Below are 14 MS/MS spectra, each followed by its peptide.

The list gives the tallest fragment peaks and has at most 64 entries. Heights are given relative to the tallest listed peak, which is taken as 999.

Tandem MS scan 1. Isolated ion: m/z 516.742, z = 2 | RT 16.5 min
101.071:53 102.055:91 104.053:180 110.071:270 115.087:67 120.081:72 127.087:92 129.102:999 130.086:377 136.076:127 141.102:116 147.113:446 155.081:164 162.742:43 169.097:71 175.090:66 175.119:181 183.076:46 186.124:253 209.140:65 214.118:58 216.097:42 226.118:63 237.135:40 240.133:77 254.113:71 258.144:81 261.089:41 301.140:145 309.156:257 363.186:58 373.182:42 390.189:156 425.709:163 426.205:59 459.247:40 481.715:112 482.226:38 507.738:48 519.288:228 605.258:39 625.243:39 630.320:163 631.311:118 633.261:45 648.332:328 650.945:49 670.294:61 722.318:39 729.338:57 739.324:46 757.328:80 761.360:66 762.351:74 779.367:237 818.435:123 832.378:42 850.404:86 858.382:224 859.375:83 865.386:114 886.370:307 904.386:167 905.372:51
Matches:
1. (-17.03)-QAAMERSEK | 99%
Modifications: cyclisation to pyroglutamate on the N-terminus; Formula: C41H69N13O16S; Neutral mass: 1031.469 Da
Ions assigned: imm(Q) 101.071, imm(E) 102.055, imm(M) 104.053, y1-H2O 129.102, y1-NH3 130.086, y1 147.113, a2 155.081, b2 183.076, a3 226.118, b3 254.113, y2-H2O 258.144, int ME 261.089, y3 363.186, int ERS 373.182, y6 2+ 390.189, y7 2+ 425.709, precursor-H2O 2+ 507.738, y4 519.288, y5-H2O 630.320, y5 648.332, b6 670.294, a7 729.338, b7-H2O 739.324, b7 757.328, y6-H2O 761.360, y6-NH3 762.351, y6 779.367, y7 850.404, b8 886.370

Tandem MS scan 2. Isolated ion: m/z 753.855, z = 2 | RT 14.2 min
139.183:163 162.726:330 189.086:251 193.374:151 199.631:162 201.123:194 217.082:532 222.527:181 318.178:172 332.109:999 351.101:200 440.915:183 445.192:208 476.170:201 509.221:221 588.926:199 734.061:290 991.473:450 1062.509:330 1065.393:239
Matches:
1. SEDIASQSNKENGK | 90%
Modifications: none; Formula: C59H99N19O27; Neutral mass: 1505.695 Da
Ions assigned: a2 189.086, b2 217.082, y3 318.178, b3 332.109, b4 445.192, y9 991.473, y10 1062.509

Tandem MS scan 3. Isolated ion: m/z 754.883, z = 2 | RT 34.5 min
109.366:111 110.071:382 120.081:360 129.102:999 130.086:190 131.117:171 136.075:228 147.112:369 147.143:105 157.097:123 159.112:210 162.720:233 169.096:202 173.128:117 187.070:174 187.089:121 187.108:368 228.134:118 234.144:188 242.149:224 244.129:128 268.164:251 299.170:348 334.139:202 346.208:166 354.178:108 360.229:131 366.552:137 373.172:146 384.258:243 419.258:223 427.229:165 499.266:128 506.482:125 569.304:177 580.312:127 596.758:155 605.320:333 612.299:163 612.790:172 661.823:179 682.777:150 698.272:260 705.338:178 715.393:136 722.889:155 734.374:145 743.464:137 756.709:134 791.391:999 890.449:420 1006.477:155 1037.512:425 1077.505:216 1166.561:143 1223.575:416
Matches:
1. VSVGEFVGEGEGKSK | 99%
Modifications: none; Formula: C65H105N17O24; Neutral mass: 1507.751 Da
Ions assigned: imm(F) 120.081, y1-H2O 129.102, y1-NH3 130.086, y1 147.112, int VG 157.097, a2 159.112, b2-H2O 169.096, int GE 187.070, b2 187.108, y2 234.144, int SVG 244.129, b3-H2O 268.164, int GEF 334.139, int SVGE 373.172, y4 419.258, y6 605.320, y12 2+ 612.299, y13 2+ 661.823, y14 2+ 705.338, y7 734.374, y8 791.391, y9 890.449, y10 1037.512, y11 1166.561, y12 1223.575

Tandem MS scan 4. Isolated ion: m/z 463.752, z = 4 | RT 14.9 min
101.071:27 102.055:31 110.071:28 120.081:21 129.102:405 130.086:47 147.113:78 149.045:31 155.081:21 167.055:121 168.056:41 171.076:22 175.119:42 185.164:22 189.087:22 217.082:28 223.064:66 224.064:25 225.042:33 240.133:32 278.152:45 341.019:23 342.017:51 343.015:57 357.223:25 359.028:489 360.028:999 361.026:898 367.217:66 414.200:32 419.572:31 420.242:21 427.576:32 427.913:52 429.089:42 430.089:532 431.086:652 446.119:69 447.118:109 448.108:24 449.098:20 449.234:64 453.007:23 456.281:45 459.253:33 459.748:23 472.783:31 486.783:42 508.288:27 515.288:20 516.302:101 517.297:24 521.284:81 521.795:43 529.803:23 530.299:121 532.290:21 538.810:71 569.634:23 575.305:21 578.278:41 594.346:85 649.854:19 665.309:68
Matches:
1. RLSSLRASTSKSESSQK | 90%
Modifications: none; Formula: C74H134N26O29; Neutral mass: 1850.979 Da
Ions assigned: imm(Q) 101.071, imm(E) 102.055, y1-H2O 129.102, y1-NH3 130.086, y1 147.113, b3 357.223, y4 449.234, precursor-H2O 4+ 459.253, b9 2+ 486.783, b10 2+ 530.299, y5 578.278, b11 2+ 594.346, y6 665.309

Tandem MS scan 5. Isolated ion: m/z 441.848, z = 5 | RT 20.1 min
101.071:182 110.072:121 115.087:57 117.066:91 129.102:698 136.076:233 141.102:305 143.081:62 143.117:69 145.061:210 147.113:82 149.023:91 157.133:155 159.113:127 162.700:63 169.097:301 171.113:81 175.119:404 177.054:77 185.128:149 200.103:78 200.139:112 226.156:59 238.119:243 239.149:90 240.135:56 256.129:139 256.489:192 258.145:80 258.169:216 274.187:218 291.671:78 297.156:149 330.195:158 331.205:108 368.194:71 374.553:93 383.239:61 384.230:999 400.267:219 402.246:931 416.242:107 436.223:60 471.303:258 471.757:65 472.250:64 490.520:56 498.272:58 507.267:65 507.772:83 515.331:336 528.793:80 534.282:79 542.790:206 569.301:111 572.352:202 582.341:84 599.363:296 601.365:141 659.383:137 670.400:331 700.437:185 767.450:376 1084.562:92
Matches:
1. AKDQTKAQAAAPASVPAQAPKR | 90%
Modifications: none; Formula: C94H161N31O30; Neutral mass: 2204.204 Da
Ions assigned: imm(Q) 101.071, y1 175.119, b2 200.139, int PAS-H2O 238.119, int AAP 240.135, int PAS 256.129, y7 3+ 256.489, int ASV 258.145, y5-NH3 2+ 291.671, b3-H2O 297.156, int PAQA 368.194, y11 3+ 374.553, y3-NH3 383.239, y7 2+ 384.230, y3 400.267, y4 471.303, b9 2+ 471.757, b10-H2O 2+ 498.272, b10 2+ 507.267, b11-NH3 2+ 534.282, b11 2+ 542.790, y5-NH3 582.341, y5 599.363, y6 670.400, y7 767.450

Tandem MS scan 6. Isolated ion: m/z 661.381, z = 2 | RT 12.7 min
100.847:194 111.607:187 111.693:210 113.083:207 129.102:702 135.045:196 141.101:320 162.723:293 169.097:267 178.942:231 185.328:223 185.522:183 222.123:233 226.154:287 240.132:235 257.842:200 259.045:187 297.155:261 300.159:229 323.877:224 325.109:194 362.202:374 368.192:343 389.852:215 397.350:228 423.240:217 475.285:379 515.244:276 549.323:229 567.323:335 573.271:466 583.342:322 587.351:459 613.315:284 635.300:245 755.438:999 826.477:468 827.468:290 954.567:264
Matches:
1. APAQKAPAPKASGK | 99%
Modifications: none; Formula: C58H100N18O17; Neutral mass: 1320.747 Da
Ions assigned: y1-H2O 129.102, a2 141.101, b2 169.097, b3-H2O 222.123, b3 240.132, int PAQ 297.155, y4 362.202, b4 368.192, b6 567.323, y6 587.351, y8 755.438, y9 826.477, y10 954.567

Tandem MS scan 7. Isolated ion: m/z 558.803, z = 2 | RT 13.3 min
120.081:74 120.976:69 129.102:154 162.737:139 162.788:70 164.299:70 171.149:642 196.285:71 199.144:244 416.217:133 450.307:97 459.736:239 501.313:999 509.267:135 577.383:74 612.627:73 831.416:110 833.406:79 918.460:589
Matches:
1. VVSSQDPRTK | 90%
Modifications: none; Formula: C46H81N15O17; Neutral mass: 1115.591 Da
Ions assigned: y1-H2O 129.102, a2 171.149, b2 199.144, y7 2+ 416.217, y8 2+ 459.736, y4 501.313, y9 2+ 509.267, y7 831.416, y8 918.460

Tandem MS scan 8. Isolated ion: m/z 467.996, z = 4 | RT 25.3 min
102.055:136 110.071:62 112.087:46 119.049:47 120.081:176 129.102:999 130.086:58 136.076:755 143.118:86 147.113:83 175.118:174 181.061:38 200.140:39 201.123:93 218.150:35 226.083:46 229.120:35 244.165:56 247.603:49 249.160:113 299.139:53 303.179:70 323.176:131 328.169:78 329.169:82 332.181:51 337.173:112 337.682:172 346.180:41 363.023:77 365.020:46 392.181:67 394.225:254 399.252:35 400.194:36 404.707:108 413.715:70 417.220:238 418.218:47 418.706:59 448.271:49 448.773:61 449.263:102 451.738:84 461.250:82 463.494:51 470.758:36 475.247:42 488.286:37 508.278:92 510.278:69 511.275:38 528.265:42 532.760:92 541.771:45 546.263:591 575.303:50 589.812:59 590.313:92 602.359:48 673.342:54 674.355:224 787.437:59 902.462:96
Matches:
1. ENRKYYLDLKENQR | 99%
Modifications: none; Formula: C81H129N25O26; Neutral mass: 1867.955 Da
Ions assigned: a1 102.055, imm(R-NH3) 112.087, imm(Y) 136.076, y1 175.118, int LD-CO 201.123, b2-H2O 226.083, int LD 229.120, y2 303.179, b7 3+ 323.176, y5-NH3 2+ 329.169, b5-H2O 2+ 337.173, y5 2+ 337.682, b5 2+ 346.180, int YLD 392.181, y6 2+ 394.225, b3 400.194, y3 417.220, b6-H2O 2+ 418.706, y7 2+ 451.738, precursor-H2O 4+ 463.494, b7-H2O 2+ 475.247, y8 2+ 508.278, b4-H2O 510.278, b8-H2O 2+ 532.760, b8 2+ 541.771, y4 546.263, y9 2+ 589.812, b5-H2O 673.342, y5 674.355, y6 787.437, y7 902.462

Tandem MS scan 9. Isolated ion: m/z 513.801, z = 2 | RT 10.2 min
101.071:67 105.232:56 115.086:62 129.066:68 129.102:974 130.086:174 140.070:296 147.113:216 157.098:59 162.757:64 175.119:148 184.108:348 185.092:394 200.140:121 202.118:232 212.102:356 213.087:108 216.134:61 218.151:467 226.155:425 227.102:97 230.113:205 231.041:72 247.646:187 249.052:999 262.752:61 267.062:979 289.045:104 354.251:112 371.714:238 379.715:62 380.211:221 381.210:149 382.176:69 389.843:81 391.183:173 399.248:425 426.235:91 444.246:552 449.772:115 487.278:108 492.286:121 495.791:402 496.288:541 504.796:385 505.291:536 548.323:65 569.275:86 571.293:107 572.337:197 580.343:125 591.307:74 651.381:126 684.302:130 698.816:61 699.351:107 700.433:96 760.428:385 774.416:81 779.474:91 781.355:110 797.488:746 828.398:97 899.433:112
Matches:
1. QTPKKPEAK | 99%
Modifications: none; Formula: C45H79N13O14; Neutral mass: 1025.587 Da
Ions assigned: a1 101.071, y1-H2O 129.102, y1-NH3 130.086, y1 147.113, y2-H2O 200.140, a2 202.118, b2-H2O 212.102, b2-NH3 213.087, y2 218.151, b2 230.113, int PKK 354.251, y7 2+ 399.248, y4-H2O 426.235, y4 444.246, y8 2+ 449.772, precursor-H2O 2+ 504.796, precursor-NH3 2+ 505.291, y5 572.337, int PKKPE 580.343, int PKKPEA 651.381, y6 700.433, y7-H2O 779.474, y7 797.488

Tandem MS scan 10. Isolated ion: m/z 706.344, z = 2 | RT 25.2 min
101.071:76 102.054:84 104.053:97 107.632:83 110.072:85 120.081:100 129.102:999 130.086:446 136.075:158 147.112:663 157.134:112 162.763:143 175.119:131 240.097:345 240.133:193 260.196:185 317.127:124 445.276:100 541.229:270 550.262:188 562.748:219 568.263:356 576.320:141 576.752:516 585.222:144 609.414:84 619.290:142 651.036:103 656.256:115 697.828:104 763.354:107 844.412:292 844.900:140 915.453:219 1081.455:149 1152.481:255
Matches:
1. (-17.03)-QQEKAHMMNAIK | 99%
Modifications: cyclisation to pyroglutamate on the N-terminus; Formula: C59H98N18O18S2; Neutral mass: 1410.673 Da
Ions assigned: imm(Q) 101.071, imm(E) 102.054, imm(M) 104.053, imm(H) 110.072, y1-H2O 129.102, y1-NH3 130.086, y1 147.112, b2 240.097, y2 260.196, int MNA 317.127, y4 445.276, b9 2+ 541.229, b5-H2O 550.262, b5 568.263, y5 576.320, b10 2+ 576.752, precursor-NH3 2+ 697.828, y7 844.412, y8 915.453, b9 1081.455, b10 1152.481

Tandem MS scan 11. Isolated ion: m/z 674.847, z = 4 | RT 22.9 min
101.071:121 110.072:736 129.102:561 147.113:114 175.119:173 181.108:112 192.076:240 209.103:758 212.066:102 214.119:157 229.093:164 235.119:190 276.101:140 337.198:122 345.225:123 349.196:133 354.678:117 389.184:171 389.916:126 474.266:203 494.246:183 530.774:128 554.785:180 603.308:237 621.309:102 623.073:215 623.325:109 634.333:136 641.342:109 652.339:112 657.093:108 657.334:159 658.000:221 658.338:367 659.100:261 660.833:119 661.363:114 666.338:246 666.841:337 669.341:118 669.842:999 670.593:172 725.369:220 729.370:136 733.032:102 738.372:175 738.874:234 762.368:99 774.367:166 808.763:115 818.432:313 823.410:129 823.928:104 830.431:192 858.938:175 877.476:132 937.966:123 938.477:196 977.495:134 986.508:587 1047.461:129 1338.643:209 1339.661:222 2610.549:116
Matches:
1. AHKM(+15.99)QLPSAAGLHPTGHQSKEELGR | 99%
Modifications: oxidation on M4; Formula: C114H186N38O36S; Neutral mass: 2695.359 Da
Ions assigned: imm(Q) 101.071, imm(H) 110.072, y1 175.119, a2 181.108, b2 209.103, int HP 235.119, int M(+15.99)Q 276.101, b3 337.198, y3 345.225, b6-NH3 2+ 354.678, int M(+15.99)QL 389.184, y4 474.266, b11 2+ 554.785, y5 603.308, y11 2+ 621.309, y19 3+ 658.000, y19 3+ M+1 658.338, y12-H2O 2+ 660.833, y12 2+ 669.842, precursor-NH3 4+ 670.593, b6 725.369, y13-H2O 2+ 729.370, y13 2+ 738.372, y13 2+ M+1 738.874, y7 818.432, y15 2+ 823.410, y16 2+ 858.938, y18 2+ 937.966, y19-H2O 2+ 977.495, y19 2+ 986.508

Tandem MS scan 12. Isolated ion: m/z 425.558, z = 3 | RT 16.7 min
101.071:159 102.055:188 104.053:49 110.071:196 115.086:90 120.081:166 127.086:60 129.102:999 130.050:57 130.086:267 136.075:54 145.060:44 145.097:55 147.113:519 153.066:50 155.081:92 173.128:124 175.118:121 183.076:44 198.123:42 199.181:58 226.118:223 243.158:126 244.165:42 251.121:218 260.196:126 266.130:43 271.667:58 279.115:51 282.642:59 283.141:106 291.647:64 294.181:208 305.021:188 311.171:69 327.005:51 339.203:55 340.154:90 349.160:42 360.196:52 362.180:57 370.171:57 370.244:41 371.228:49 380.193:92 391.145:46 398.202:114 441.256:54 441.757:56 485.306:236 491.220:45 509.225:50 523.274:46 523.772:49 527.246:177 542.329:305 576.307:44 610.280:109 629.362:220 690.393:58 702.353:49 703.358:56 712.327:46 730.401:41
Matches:
1. EAKSETSGPQIK | 99%
Modifications: none; Formula: C53H91N15O21; Neutral mass: 1273.652 Da
Ions assigned: imm(Q) 101.071, a1 102.055, y1-H2O 129.102, y1-NH3 130.086, y1 147.113, b2-H2O 183.076, y4 2+ 243.158, y2 260.196, y5 2+ 271.667, int GPQ 283.141, b3-H2O 311.171, int PQI 339.203, int SGPQ 370.171, y3-H2O 370.244, y3-NH3 371.228, b4-H2O 398.202, y4 485.306, b5-H2O 527.246, y5 542.329, y6 629.362, y7 730.401

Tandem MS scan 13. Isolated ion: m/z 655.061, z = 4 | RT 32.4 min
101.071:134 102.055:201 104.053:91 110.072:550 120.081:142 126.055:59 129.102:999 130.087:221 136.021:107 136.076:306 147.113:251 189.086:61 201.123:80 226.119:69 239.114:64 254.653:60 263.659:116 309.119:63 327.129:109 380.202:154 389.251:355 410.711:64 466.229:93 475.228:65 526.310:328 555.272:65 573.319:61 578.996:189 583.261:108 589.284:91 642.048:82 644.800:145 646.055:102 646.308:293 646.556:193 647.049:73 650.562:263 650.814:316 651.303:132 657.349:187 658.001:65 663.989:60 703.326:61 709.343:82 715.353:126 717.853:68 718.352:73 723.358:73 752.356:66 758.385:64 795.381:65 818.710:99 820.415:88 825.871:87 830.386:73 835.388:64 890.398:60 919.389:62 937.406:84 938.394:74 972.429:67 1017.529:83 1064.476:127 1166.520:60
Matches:
1. ESQEHTKDLDKELDEYMHGGKK | 90%
Modifications: none; Formula: C110H173N31O41S; Neutral mass: 2616.215 Da
Ions assigned: imm(Q) 101.071, a1 102.055, imm(M) 104.053, imm(H) 110.072, y1-H2O 129.102, y1-NH3 130.087, imm(Y) 136.076, y1 147.113, a2 189.086, int HT 239.114, y5 2+ 263.659, b3-H2O 327.129, int HGGK 380.202, y4 389.251, y7 2+ 410.711, y8-H2O 2+ 466.229, y8 2+ 475.228, y5 526.310, b10-H2O 2+ 583.261, y10 2+ 589.284, y11-H2O 2+ 644.800, precursor-H2O 4+ 650.562, precursor-H2O 4+ M+1 650.814, y6 657.349, y12-NH3 2+ 709.343, y18 3+ 715.353, y12 2+ 717.853, y12 2+ M+1 718.352, y7 820.415, b15-H2O 2+ 890.398, b8-H2O 937.406, b8-NH3 938.394, b16-NH3 2+ 972.429, y9 1064.476

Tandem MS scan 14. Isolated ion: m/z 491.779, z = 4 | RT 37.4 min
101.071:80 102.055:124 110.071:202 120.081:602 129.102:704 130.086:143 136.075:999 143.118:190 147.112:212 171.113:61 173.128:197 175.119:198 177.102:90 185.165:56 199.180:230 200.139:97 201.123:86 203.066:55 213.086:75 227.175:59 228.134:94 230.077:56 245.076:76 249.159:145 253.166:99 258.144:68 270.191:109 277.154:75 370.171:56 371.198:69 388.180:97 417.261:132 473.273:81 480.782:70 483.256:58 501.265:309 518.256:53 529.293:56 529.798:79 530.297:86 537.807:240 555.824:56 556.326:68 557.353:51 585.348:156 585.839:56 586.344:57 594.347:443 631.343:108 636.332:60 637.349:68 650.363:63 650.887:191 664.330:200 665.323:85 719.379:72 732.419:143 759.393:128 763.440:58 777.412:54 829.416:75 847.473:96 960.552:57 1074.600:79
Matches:
1. KSDGIYIINLKRTWEK | 99%
Modifications: none; Formula: C90H146N24O25; Neutral mass: 1963.087 Da
Ions assigned: imm(E) 102.055, y1-H2O 129.102, y1-NH3 130.086, imm(Y) 136.075, int GI-CO 143.118, y1 147.112, int GI 171.113, int II-CO 199.180, int IN-CO 200.139, int SD 203.066, int II 227.175, int IN 228.134, int IY-CO 249.159, y2-H2O 258.144, int IY 277.154, b4-H2O 370.171, b4 388.180, a5 473.273, y7 2+ 480.782, b5-H2O 483.256, b5 501.265, y8-NH3 2+ 529.293, y8 2+ 537.807, y9 2+ 594.347, a6 636.332, y10 2+ 650.887, b6 664.330, y5 719.379, y11 2+ 732.419, b7-H2O 759.393, b7 777.412, y6 847.473, y7 960.552, y8 1074.600

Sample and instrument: The sample derives from Homo sapiens. Protein reduced with 5 mM TCEP, alkylated with 50 mM iodoacetamide, trypsin digested (1:50, 16 h, 37 °C), C18 desalted, resuspended in 2% acetonitrile/0.1% formic acid; LC-MS/MS on Orbitrap Exploris 240. The peptides result from digestion with trypsin. Precursors were fragmented using HCD; instrument: Orbitrap Exploris 240.